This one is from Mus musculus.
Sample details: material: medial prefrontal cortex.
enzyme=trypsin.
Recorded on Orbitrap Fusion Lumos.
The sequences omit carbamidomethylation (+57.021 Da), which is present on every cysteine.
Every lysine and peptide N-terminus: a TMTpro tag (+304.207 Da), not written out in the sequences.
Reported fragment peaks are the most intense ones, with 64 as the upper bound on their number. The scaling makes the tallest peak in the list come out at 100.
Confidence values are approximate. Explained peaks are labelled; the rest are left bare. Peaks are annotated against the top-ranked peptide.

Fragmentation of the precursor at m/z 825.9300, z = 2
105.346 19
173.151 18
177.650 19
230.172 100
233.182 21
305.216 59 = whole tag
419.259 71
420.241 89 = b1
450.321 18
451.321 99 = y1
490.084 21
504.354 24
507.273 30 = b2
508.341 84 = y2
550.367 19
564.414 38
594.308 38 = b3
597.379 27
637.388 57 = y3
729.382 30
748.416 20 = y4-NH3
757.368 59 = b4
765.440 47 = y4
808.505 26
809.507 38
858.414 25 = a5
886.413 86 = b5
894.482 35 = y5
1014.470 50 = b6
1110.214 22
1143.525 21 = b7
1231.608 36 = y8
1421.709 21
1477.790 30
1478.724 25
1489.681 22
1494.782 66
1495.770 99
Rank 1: DSSYEQEGK (confidence 99%)
Modified residues: only the fixed ones | Elemental formula: C58[13C]14H113N13[15N]4O26 | Bonds covered: 8 of 8 | From protein: Metabotropic glutamate receptor 8 (Grm8, P47743) | Protein positions: 393-401 | Measured neutral mass: 1649.845 Da | Residues the ladder does not order: none